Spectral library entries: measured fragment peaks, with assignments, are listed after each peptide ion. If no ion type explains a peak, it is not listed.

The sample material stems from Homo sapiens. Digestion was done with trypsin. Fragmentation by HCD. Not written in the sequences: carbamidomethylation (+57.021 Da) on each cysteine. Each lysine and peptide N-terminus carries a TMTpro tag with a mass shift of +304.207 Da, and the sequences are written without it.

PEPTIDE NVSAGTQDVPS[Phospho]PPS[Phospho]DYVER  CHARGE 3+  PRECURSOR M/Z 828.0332
175.12 (Intensität 36) "y1"
244.09 (Intensität 18) "internal QD"
265.06 (Intensität 13) "internal PS[Phospho]"
304.16 (Intensität 9) "y2"
402.16 (Intensität 9) "internal GTQD"
419.26 (Intensität 36) "b1"
472.73 (Intensität 21) "y8-H3PO4++"
490.33 (Intensität 11) "a2"
518.32 (Intensität 43) "b2"
521.71 (Intensität 25) "y8++"
566.29 (Intensität 44) "y4"
587.35 (Intensität 15) "b3-H2O"
604.75 (Intensität 23) "y10-H3PO4++"
605.36 (Intensität 50) "b3"
653.74 (Intensität 10) "y10++"
658.38 (Intensität 11) "b4-H2O"
676.39 (Intensität 47) "b4"
681.32 (Intensität 9) "y5"
733.41 (Intensität 39) "b5"
750.34 (Intensität 13) "y6-H3PO4"
834.46 (Intensität 27) "b6"
847.39 (Intensität 86) "y7-H3PO4"
944.44 (Intensität 43) "y8-H3PO4"
945.37 (Intensität 11) "y7"
1077.55 (Intensität 100) "b8"
1148.62 (Intensität 11) "a9"
1176.62 (Intensität 41) "b9"
1208.50 (Intensität 23) "y10-H3PO4"
Reliability: confident

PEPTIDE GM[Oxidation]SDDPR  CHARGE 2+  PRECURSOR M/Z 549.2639
158.09 (Intensität 3) "y1-NH3"
175.12 (Intensität 23) "y1"
254.16 (Intensität 3) "y2-H2O"
255.14 (Intensität 7) "y2-NH3"
272.17 (Intensität 100) "y2"
305.21 (Intensität 1) "cleaved tag"
362.23 (Intensität 1) "b1"
517.26 (Intensität 3) "p-CH4SO++"
647.33 (Intensität 3) "b4-CH4SO"
762.36 (Intensität 33) "b5-CH4SO"
826.36 (Intensität 14) "b5"
Reliability: fairly confident

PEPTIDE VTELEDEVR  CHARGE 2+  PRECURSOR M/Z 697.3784
158.09 (Intensität 26) "y1-NH3"
175.12 (Intensität 100) "y1"
231.10 (Intensität 21) "internal TE"
243.13 (Intensität 9) "internal EL"
245.08 (Intensität 19) "internal ED"
257.16 (Intensität 15) "y2-NH3"
274.19 (Intensität 91) "y2"
305.21 (Intensität 19) "cleaved tag"
358.16 (Intensität 10) "internal LED"
376.29 (Intensität 14) "a1"
403.23 (Intensität 76) "y3"
404.28 (Intensität 36) "b1"
501.23 (Intensität 9) "y4-NH3"
505.33 (Intensität 13) "b2"
518.26 (Intensität 30) "y4"
634.37 (Intensität 51) "b3"
747.46 (Intensität 25) "b4"
760.38 (Intensität 35) "y6"
876.50 (Intensität 19) "b5"
889.42 (Intensität 8) "y7"
990.47 (Intensität 39) "y8"
991.53 (Intensität 43) "b6"
1120.57 (Intensität 36) "b7"
Reliability: confident

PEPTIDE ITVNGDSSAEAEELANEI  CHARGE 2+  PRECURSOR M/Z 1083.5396
173.09 (Intensität 27) "internal AE-CO"
201.09 (Intensität 63) "internal AE"
216.10 (Intensität 27) "internal NE-CO"
226.08 (Intensität 24) "internal NE-H2O"
241.08 (Intensität 32) "internal EE-H2O"
243.13 (Intensität 33) "y2-H2O"
244.09 (Intensität 49) "internal NE"
259.09 (Intensität 39) "internal EE"
305.21 (Intensität 37) "cleaved tag"
315.13 (Intensität 23) "internal ANE"
330.13 (Intensität 33) "internal EAE"
390.30 (Intensität 27) "a1"
418.30 (Intensität 100) "b1"
519.34 (Intensität 71) "b2"
600.40 (Intensität 29) "b3-H2O"
618.41 (Intensität 84) "b3"
732.46 (Intensität 58) "b4"
789.48 (Intensität 21) "b5"
904.50 (Intensität 76) "b6"
991.53 (Intensität 48) "b7"
1078.57 (Intensität 41) "b8"
1149.61 (Intensität 31) "b9"
1278.65 (Intensität 43) "b10"
Reliability: confident